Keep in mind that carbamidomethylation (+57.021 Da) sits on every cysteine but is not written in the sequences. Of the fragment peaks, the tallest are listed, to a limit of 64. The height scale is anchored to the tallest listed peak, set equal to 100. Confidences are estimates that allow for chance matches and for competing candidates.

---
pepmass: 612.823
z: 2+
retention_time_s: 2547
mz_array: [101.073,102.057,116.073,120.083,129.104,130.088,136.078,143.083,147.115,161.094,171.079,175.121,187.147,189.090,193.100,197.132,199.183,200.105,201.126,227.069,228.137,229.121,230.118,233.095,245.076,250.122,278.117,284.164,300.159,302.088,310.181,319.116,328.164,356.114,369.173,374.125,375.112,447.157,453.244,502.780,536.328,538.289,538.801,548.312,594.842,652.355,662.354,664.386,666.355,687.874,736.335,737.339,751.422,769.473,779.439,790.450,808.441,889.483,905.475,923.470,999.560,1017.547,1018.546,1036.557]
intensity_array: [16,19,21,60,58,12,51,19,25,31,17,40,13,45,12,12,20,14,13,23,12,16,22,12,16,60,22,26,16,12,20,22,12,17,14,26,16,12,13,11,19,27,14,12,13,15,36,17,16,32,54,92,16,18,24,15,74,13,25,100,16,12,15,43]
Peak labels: 175.121 = y1 +R, 536.328 = y4 +TFL, 664.386 = y5 +Q, 751.422 = y6 +S, 808.441 = y7 +G, 923.470 = y8 +D, 1036.557 = y9 +L, 189.090 = b2 +ST, 1018.546 = y9-H2O, 171.079 = b2-H2O, 284.164 = b3-H2O, 161.094 = a2, 101.073 = imm(Q), 120.083 = imm(F)
Candidates, best first:
  STLDGSQTFLR, near certain
Chemical formula: C52H85N15O19
Monoisotopic mass: 1223.6146 Da
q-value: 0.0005
Measured neutral mass: 1223.631 Da

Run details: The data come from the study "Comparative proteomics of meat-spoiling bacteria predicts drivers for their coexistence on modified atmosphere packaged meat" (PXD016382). Sample conditions: material: bacterial cells; medium: meat simulation medium; time: exponential growth phase. Protease: trypsin. Acquired on Q Exactive HF-X with HCD.